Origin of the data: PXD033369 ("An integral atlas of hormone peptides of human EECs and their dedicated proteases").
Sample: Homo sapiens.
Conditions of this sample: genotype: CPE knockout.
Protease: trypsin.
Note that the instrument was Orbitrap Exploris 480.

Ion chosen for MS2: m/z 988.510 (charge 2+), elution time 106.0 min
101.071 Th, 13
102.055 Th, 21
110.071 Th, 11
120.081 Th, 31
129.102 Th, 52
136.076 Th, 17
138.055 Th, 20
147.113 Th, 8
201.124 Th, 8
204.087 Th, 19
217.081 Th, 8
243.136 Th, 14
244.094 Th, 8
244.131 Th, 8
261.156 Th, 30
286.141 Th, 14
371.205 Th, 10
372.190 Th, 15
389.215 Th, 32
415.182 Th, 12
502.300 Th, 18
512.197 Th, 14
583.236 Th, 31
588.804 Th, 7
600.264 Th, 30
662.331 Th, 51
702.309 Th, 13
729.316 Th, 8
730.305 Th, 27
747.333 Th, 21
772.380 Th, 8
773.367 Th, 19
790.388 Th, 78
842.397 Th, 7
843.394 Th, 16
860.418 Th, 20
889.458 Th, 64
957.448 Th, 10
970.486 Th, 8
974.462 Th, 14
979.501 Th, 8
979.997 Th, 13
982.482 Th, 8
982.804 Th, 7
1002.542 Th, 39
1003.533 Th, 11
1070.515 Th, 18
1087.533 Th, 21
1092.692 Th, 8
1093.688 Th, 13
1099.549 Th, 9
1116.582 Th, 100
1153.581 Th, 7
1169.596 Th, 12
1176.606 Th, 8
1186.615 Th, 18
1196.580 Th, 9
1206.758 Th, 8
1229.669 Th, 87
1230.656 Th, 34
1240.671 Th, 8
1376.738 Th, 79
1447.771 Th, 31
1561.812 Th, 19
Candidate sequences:
1. GDLENAFLNLVQC[Carbamidomethyl]IQNK 99%
Mods: carbamidomethylation on C13 | Molecular formula: C85H138N24O28S | Monoisotopic mass: 1974.9833 Da | Share of listed intensity explained: 80% | Bonds covered: 14 of 16 | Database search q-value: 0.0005
Fragment ions:
m/z 101.071: Imm-Q
m/z 102.055: Imm-E
m/z 120.081: Imm-F
m/z 129.102: y1-H2O
m/z 147.113: y1
m/z 243.136: internal LE
m/z 244.094: internal EN
m/z 244.131: y2-NH3
m/z 261.156: y2
m/z 286.141: b3
m/z 371.205: y3-H2O
m/z 372.190: y3-NH3
m/z 389.215: y3
m/z 415.182: b4
m/z 502.300: y4
m/z 512.197: b5-NH3
m/z 583.236: b6-NH3
m/z 600.264: b6
m/z 662.331: y5
m/z 729.316: b7-H2O
m/z 730.305: b7-NH3
m/z 747.333: b7
m/z 773.367: y6-NH3
m/z 790.388: y6
m/z 843.394: b8-NH3
m/z 860.418: b8
m/z 889.458: y7
m/z 974.462: b9
m/z 979.501: prec-H2O 2+
m/z 979.997: prec-NH3 2+
m/z 1002.542: y8
m/z 1070.515: b10-NH3
m/z 1099.549: y9-NH3
m/z 1116.582: y9
m/z 1169.596: b11-NH3
m/z 1186.615: b11
m/z 1229.669: y10
m/z 1376.738: y11
m/z 1447.771: y12
m/z 1561.812: y13